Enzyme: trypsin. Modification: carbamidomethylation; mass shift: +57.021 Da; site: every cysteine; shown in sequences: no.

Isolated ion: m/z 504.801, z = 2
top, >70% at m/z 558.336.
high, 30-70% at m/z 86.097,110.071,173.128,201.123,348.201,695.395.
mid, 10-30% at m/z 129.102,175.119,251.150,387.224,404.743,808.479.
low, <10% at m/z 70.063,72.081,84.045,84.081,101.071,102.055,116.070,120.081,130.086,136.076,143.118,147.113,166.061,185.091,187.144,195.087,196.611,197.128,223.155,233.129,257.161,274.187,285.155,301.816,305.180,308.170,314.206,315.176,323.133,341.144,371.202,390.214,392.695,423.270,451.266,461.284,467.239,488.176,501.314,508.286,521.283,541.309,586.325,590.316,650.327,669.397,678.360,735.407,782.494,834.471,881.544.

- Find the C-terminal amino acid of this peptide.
  It is arginine (R).

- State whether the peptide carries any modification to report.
  No, there is none to report.

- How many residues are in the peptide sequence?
  The peptide has 9 residues.

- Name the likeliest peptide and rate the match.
  SLLHGINVR
Chance of being right: 0.99

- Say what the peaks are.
  72.081 imm(V), 86.097 imm(L/I), 110.071 imm(H), 173.128 a2, 175.119 y1, 195.087 internal HG, 201.123 b2, 223.155 internal LH-CO, 251.150 internal LH, 257.161 y2-NH3, 274.187 y2, 285.155 internal GIN, 308.170 internal LHG, 314.206 b3, 348.201 y6^2+, 371.202 y3-NH3, 404.743 y7^2+, 423.270 a4, 451.266 b4, 461.284 y8^2+, 501.314 y4, 508.286 b5, 541.309 y5-NH3, 558.336 y5, 695.395 y6, 808.479 y7

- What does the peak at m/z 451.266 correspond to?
  The peak at m/z 451.266 is b4: the first 4 residues (SLLH), charge 1+.